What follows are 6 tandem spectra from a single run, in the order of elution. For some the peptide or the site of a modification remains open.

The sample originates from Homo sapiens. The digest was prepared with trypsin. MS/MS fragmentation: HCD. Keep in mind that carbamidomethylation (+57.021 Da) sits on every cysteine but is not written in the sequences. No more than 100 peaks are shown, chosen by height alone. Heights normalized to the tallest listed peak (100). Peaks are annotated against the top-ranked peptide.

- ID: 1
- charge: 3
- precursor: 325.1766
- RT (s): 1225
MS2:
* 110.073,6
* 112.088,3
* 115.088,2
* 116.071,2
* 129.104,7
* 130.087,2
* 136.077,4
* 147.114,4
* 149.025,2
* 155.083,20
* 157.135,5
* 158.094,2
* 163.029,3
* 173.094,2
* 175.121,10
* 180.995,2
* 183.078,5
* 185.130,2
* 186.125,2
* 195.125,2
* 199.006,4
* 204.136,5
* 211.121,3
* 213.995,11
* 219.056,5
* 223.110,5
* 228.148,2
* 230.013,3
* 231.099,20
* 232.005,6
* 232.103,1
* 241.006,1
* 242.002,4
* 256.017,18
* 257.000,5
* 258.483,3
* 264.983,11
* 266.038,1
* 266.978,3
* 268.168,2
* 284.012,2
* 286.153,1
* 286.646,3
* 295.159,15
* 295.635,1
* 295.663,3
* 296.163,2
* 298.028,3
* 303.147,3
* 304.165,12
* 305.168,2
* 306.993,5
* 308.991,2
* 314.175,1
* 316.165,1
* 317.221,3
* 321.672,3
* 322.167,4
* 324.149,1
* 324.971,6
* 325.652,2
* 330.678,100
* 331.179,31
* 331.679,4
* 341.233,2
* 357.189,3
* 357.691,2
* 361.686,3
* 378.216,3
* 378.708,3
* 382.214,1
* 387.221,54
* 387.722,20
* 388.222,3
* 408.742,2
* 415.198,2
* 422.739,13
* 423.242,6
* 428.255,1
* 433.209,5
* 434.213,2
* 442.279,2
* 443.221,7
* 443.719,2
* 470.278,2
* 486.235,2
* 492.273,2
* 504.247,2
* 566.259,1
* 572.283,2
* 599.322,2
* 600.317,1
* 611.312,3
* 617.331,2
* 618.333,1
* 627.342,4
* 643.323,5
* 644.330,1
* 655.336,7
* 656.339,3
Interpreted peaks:
Imm-R-NH3: 112.088
int(AL-CO): 157.135
y1-NH3: 158.094
a2: 173.094
y1: 175.121
b2-H2O: 183.078
int(AL): 185.130
int(AR): 228.148
y6^3+: 258.483
y2-H2O: 286.153
y4-NH3^2+: 286.646
y4^2+: 295.159
y4^2+ isotope: 295.663
y4^2+ 2nd isotope: 296.163
y2: 304.165
y2 isotope: 305.168
b3: 314.175
y5-H2O^2+: 321.672
y5-NH3^2+: 322.167
y5^2+: 330.678
y5^2+ isotope: 331.179
y5^2+ 2nd isotope: 331.679
int(LAR): 341.233
int(ARE): 357.189
y6-H2O^2+: 378.216
y6-NH3^2+: 378.708
y6^2+: 387.221
y6^2+ isotope: 387.722
y6^2+ 2nd isotope: 388.222
y3-H2O: 415.198
y7^2+: 422.739
y7^2+ isotope: 423.242
y3: 433.209
y3 isotope: 434.213
int(LARE): 470.278
int(AREE): 486.235
y4-NH3: 572.283
y5-NH3: 643.323
y5-NH3 isotope: 644.330
Possible identities:
1. EALAREER, probability 99%
Modified residues: none
Precursor error: +9.3 ppm
Bond coverage: 7 of 7
Order not shown by the fragments: none

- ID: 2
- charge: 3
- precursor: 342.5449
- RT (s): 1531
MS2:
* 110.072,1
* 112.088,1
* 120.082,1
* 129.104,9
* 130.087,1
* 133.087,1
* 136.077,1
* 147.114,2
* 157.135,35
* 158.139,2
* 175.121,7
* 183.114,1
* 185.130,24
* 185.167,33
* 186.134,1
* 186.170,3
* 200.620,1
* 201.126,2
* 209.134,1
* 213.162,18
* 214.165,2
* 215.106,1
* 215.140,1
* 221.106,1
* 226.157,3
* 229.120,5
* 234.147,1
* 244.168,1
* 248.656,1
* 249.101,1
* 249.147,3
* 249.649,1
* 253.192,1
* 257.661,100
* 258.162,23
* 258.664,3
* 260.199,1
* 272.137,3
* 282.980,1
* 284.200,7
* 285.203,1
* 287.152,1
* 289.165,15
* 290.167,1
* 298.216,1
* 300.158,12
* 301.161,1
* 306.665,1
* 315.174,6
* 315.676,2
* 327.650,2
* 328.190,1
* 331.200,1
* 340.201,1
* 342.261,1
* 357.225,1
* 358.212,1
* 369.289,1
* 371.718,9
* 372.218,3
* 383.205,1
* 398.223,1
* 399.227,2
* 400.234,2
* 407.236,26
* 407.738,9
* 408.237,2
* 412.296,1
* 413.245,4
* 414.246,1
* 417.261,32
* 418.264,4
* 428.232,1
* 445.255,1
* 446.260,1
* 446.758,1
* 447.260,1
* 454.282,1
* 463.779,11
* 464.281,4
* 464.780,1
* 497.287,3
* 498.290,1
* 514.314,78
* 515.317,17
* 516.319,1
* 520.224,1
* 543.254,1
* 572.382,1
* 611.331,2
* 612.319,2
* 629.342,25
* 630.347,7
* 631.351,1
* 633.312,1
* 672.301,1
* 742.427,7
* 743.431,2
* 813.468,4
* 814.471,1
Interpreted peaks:
Imm-R-NH3: 112.088
int(LA-CO): 157.135
int(LA-CO) isotope: 158.139
y1: 175.121
int(LA): 185.130
a2: 185.167
int(LA) isotope: 186.134
a2 isotope: 186.170
y3-NH3^2+: 200.620
int(ID-CO): 201.126
y3^2+: 209.134
b2: 213.162
b2 isotope: 214.165
int(PK): 226.157
int(ID): 229.120
y4-NH3^2+: 249.147
y4-NH3^2+ isotope: 249.649
y4^2+: 257.661
y4^2+ isotope: 258.162
y4^2+ 2nd isotope: 258.664
y2-NH3: 272.137
b3: 284.200
b3 isotope: 285.203
y2: 289.165
y2 isotope: 290.167
int(LAI): 298.216
int(AID): 300.158
int(AID) isotope: 301.161
y5-NH3^2+: 306.665
y5^2+: 315.174
y5^2+ isotope: 315.676
int(PKN): 340.201
y6^2+: 371.718
y6^2+ isotope: 372.218
y3-NH3: 400.234
y7^2+: 407.236
y7^2+ isotope: 407.738
y7^2+ 2nd isotope: 408.237
int(LAID): 413.245
int(LAID) isotope: 414.246
y3: 417.261
y3 isotope: 418.264
y8^2+: 463.779
y8^2+ isotope: 464.281
y8^2+ 2nd isotope: 464.780
y4-NH3: 497.287
y4-NH3 isotope: 498.290
y4: 514.314
y4 isotope: 515.317
y4 2nd isotope: 516.319
y5-H2O: 611.331
y5-NH3: 612.319
y5: 629.342
y5 isotope: 630.347
y5 2nd isotope: 631.351
y6: 742.427
y6 isotope: 743.431
y7: 813.468
y7 isotope: 814.471
Possible identities:
1. VLAIDPKNR, probability 99%
Modified residues: none
Precursor error: +9.7 ppm
Bond coverage: 8 of 8
Order not shown by the fragments: none

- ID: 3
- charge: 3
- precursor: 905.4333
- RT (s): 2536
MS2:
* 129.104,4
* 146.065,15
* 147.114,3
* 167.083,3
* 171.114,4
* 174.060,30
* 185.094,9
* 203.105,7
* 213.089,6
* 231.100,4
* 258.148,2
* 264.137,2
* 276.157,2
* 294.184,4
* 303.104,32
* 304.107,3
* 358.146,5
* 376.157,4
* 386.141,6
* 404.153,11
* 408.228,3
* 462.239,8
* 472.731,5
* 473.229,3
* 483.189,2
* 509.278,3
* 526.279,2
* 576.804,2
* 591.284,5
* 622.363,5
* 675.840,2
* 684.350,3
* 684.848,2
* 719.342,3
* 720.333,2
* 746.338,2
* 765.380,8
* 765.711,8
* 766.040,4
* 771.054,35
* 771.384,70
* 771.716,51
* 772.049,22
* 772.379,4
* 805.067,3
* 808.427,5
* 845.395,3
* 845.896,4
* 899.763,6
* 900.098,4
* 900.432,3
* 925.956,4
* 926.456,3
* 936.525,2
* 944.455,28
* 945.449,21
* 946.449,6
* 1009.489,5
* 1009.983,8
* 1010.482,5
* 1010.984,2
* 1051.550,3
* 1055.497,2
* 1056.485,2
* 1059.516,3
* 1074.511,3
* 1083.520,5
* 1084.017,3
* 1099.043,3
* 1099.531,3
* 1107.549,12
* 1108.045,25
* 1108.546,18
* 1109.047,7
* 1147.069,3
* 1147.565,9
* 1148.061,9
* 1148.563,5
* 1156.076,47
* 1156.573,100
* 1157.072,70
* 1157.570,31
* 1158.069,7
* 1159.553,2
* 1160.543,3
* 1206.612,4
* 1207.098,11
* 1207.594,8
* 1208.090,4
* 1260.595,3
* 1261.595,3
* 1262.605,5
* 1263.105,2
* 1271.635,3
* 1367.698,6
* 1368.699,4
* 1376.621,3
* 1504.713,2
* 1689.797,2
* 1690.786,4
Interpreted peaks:
y1-H2O: 129.104
a1: 146.065
y1: 147.114
b1: 174.060
y2-H2O: 258.148
y2: 276.157
int(PPV): 294.184
b2: 303.104
b2 isotope: 304.107
a3: 376.157
b3-H2O: 386.141
b3: 404.153
int(PPVN): 408.228
y3: 462.239
y7^2+: 472.731
y7^2+ isotope: 473.229
int(PPVNT): 509.278
y4: 591.284
int(PPVNTI): 622.363
y5: 719.342
y20^3+: 771.054
y20^3+ isotope: 771.384
y20^3+ 2nd isotope: 771.716
y20^3+ 3rd isotope: 772.049
y14^2+: 845.395
y14^2+ isotope: 845.896
precursor-NH3^3+: 899.763
precursor-NH3^3+ isotope: 900.098
precursor-NH3^3+ 2nd isotope: 900.432
y7: 944.455
y17^2+: 1009.489
y17^2+ isotope: 1009.983
y17^2+ 2nd isotope: 1010.482
y17^2+ 3rd isotope: 1010.984
y8-NH3: 1055.497
y19-NH3^2+: 1099.043
y19^2+: 1107.549
y19^2+ isotope: 1108.045
y19^2+ 2nd isotope: 1108.546
y19^2+ 3rd isotope: 1109.047
y20-H2O^2+: 1147.069
y20-NH3^2+: 1147.565
y20-NH3^2+ isotope: 1148.061
y20-NH3^2+ 2nd isotope: 1148.563
y20^2+: 1156.076
y20^2+ isotope: 1156.573
y20^2+ 2nd isotope: 1157.072
y20^2+ 3rd isotope: 1157.570
y9: 1159.553
y10: 1260.595
y10 isotope: 1261.595
y22-NH3^2+: 1262.605
y22-NH3^2+ isotope: 1263.105
y14: 1689.797
y14 isotope: 1690.786
Possible identities:
1. [Acetyl]-METPPVNTIGEKDTSQPQQEWEK, probability 99%
Modified residues: acetylation on the N-terminus
Precursor error: +8.8 ppm
Bond coverage: 14 of 22
Order not shown by the fragments: P5-V6, N7-I9, G10-D13, S15-Q16, P17-Q18

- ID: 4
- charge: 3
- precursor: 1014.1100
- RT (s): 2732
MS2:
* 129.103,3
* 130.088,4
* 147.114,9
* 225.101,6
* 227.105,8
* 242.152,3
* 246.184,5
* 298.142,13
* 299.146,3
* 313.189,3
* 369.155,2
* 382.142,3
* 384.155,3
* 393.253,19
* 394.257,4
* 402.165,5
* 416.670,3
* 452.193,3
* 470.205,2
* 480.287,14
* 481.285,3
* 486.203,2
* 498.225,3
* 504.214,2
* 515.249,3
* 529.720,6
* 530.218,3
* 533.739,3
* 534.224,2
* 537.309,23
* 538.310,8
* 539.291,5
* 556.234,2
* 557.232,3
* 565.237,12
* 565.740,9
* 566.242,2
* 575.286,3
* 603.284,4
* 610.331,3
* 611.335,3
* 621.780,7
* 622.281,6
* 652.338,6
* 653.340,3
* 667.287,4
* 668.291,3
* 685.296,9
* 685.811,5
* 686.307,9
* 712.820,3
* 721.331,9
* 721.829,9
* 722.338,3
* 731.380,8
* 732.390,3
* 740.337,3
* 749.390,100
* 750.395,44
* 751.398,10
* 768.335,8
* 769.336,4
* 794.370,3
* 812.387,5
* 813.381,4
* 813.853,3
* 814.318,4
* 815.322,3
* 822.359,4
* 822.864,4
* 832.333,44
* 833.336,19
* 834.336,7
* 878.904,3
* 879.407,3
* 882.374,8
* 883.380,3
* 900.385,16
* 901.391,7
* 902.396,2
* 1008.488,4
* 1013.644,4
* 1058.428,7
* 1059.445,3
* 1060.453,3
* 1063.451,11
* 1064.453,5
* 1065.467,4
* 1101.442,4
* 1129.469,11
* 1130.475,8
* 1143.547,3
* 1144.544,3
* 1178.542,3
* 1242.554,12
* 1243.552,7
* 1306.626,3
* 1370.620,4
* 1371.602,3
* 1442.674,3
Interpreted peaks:
y1-H2O: 129.103
y1-NH3: 130.088
y1: 147.114
y2: 246.184
int(PEA): 298.142
int(PEA) isotope: 299.146
int(ALQ): 313.189
y3: 393.253
y3 isotope: 394.257
int(QASD): 402.165
y4: 480.287
y4 isotope: 481.285
int(QMPE): 486.203
int(PDGSF): 504.214
y5: 537.309
y5 isotope: 538.310
int(PEALQ): 539.291
int(PDGSFV): 603.284
y6: 652.338
y6 isotope: 653.340
y7-H2O: 731.380
y7-H2O isotope: 732.390
y7: 749.390
y7 isotope: 750.395
y7 2nd isotope: 751.398
Possible identities:
1. [Acetyl]-SHGSTSQMPEALQASDLWYCPDGSFVK, probability 90%
Modified residues: acetylation on the N-terminus
Precursor error: -9.8 ppm
Bond coverage: 7 of 26
Order not shown by the fragments: S1-C20

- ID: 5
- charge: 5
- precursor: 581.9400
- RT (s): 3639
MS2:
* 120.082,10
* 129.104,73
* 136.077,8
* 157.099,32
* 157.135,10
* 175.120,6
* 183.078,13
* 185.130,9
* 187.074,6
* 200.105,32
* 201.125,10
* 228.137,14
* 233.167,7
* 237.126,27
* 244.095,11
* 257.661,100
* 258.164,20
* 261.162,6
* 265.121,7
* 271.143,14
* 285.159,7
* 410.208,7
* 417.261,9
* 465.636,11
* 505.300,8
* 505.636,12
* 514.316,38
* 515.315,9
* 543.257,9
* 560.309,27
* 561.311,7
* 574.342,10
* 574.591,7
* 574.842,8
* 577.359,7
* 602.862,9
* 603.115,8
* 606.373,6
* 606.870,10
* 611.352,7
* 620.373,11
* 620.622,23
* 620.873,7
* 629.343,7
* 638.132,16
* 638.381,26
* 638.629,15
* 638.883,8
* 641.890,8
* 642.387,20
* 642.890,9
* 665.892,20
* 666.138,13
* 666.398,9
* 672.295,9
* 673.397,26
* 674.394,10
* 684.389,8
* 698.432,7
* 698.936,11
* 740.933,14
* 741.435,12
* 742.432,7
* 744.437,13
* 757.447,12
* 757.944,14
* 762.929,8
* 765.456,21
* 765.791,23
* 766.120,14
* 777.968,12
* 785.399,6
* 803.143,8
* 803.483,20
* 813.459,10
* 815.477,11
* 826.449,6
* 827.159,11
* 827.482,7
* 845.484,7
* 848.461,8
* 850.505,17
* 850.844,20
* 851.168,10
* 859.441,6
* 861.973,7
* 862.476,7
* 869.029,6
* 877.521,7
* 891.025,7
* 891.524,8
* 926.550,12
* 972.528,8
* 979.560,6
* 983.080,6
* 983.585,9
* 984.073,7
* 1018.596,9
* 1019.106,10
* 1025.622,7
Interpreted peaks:
a2: 129.104
b2: 157.099
y1: 175.120
b3: 228.137
y4^2+: 257.661
y4^2+ isotope: 258.164
int(AQA): 271.143
b5-NH3: 410.208
y3: 417.261
y12^3+: 465.636
y4: 514.316
y4 isotope: 515.315
y10^2+: 577.359
b7: 611.352
y5: 629.343
y22^3+: 803.483
y7: 813.459
y23^3+: 827.159
y8: 926.550
y9: 1025.622
Possible identities:
1. GVAQAALGN[Deamidated]LEKATADLKKVLAIDPKNR, probability 70%
2. GVAQAALGNLEKATADLKKVLAIDPKNR with an M+1 precursor, probability 20%
3. GVAQ[Deamidated]AALGNLEKATADLKKVLAIDPKNR, probability 5%

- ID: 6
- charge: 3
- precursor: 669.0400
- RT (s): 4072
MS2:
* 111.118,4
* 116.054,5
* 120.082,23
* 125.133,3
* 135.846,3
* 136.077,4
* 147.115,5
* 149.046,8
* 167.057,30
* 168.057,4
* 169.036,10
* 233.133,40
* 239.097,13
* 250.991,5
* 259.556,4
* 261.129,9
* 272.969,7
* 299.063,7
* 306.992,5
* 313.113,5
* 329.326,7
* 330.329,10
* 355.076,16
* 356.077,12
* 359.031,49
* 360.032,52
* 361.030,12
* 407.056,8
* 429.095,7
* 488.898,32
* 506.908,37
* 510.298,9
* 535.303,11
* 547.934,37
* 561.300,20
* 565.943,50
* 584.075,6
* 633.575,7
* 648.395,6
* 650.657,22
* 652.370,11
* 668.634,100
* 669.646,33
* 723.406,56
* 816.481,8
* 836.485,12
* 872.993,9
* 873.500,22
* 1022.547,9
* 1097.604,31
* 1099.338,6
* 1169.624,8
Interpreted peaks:
Imm-F: 120.082
Imm-Y: 136.077
y1: 147.115
a2: 233.133
b2: 261.129
y4: 510.298
y6: 652.370
y7: 723.406
y8: 836.485
y17^2+: 872.993
b10: 1022.547
y11: 1097.604
b11: 1169.624
Possible identities:
1. M[Oxidation]ILLGHNLGGFLAAAYSLK, probability 90%
Modified residues: oxidation on M1
Precursor error: +5.7 ppm
Bond coverage: 8 of 18
Order not shown by the fragments: M1-I2, L3-L8, Y16-L18